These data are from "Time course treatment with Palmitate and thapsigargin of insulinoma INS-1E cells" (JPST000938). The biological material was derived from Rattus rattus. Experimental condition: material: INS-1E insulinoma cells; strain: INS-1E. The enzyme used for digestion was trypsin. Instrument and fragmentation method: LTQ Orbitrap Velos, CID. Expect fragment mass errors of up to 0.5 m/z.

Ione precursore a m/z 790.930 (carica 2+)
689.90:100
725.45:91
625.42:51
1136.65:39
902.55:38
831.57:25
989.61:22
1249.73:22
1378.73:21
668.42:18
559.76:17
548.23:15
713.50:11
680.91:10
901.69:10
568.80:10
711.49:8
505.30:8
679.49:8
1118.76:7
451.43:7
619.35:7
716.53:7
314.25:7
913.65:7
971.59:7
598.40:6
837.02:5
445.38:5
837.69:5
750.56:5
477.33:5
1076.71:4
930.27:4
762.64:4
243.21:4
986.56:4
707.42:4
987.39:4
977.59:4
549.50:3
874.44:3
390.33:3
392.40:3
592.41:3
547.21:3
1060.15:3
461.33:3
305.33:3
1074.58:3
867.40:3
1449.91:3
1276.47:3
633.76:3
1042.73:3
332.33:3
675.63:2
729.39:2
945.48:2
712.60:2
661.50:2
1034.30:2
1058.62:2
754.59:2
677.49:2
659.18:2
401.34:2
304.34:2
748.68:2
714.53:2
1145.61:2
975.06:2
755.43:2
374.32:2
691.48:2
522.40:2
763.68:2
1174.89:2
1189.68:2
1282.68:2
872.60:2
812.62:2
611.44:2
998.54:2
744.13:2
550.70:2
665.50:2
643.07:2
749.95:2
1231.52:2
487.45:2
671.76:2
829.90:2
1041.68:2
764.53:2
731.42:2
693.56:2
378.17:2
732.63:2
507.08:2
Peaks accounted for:
314.25,y3-H2O
332.33,y3
392.40,b1
445.38,y4
477.33,a2
505.30,b2
592.41,y5
661.50,y6-H2O
668.42,b3
679.49,y6
750.56,y7
831.57,b4
902.55,b5
913.65,y8
971.59,b6-H2O
989.61,b6
1058.62,y9-H2O
1076.71,y9
1136.65,b7
1249.73,b8
1378.73,b9
1449.91,b10
First choice: [+304.2054]-SLYYASFLEAL
Match confidence: firm, 99%
Mods: an iTRAQ 8-plex tag on the N-terminus
Theoretical neutral mass: 1579.8441 Da
From protein: Eukaryotic translation initiation factor 3 subunit J (Eif3j, A0JPM9)
Residues: 174-184
Observed mass: 1579.845 Da